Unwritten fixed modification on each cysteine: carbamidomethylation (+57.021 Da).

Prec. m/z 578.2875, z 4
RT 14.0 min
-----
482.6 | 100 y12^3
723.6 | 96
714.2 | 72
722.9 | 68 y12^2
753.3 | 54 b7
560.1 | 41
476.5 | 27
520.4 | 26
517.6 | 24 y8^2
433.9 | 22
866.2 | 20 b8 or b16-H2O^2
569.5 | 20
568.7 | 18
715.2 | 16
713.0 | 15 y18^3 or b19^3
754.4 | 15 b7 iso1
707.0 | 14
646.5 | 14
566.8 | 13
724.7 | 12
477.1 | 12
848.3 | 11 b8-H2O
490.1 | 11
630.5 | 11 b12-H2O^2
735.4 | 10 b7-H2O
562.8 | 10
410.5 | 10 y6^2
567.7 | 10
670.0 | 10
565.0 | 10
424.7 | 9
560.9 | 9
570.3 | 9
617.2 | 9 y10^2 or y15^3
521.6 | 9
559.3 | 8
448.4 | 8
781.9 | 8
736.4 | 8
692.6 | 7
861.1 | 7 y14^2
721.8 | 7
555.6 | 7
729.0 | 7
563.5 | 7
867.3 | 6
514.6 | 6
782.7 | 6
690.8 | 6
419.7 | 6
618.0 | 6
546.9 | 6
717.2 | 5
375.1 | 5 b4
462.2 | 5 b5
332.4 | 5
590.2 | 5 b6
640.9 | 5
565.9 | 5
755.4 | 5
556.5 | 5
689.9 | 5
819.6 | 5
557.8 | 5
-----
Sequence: SSEASQYLPNTVTIPCHHIR 99%
Mass error: -0.6 ppm
Cleavages seen: 7 of 19
Observed mass: 2309.121 Da

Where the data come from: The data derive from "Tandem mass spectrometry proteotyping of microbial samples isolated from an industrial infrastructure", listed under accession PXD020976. Microbial isolates from water of two industrial radionuclide storage pools were cultured and identified by tandem mass spectrometry proteotyping (phylopeptidomics). Each isolate proteome was analysed to determine its taxonomy, with no experimental comparison between conditions. The digesting enzyme was trypsin. The instrument was LTQ Orbitrap. The fragment scans are low resolution (about ±0.5 m/z).